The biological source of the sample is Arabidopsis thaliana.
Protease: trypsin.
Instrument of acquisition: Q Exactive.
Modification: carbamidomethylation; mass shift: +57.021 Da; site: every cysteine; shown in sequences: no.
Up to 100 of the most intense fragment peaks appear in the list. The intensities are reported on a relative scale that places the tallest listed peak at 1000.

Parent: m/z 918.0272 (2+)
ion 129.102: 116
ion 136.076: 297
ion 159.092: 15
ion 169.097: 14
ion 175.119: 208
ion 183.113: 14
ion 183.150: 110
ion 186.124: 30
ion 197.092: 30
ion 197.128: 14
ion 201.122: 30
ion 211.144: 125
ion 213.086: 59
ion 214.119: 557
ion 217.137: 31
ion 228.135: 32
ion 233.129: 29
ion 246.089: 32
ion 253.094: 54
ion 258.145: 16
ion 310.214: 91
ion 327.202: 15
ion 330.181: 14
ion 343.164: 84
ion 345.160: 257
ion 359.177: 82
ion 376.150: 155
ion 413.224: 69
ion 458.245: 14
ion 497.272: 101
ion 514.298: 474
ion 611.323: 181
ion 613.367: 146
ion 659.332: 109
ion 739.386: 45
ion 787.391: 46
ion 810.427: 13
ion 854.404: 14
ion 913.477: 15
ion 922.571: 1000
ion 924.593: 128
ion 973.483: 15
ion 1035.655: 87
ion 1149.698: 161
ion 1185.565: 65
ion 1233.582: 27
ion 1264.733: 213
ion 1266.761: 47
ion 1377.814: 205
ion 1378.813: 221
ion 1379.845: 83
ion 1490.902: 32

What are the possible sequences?
VNMILDNLPLVVPIER
How sure: 0.99

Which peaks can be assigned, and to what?
175.119 is y1; 183.150 is internal-LP-CO; 186.124 is a2; 197.092 is b2-NH3; 197.128 is internal-VP; 211.144 is internal-LP; 214.119 is b2; 228.135 is internal-NL; 246.089 is internal-NM; 310.214 is internal-PLV; 343.164 is internal-LDN; 345.160 is b3; 359.177 is internal-NMI; 458.245 is b4; 497.272 is y4-NH3; 514.298 is y4; 613.367 is y5; 913.477 is b8; 922.571 is y8; 1035.655 is y9; 1149.698 is y10; 1264.733 is y11; 1377.814 is y12; 1378.813 is y12 13C; 1490.902 is y13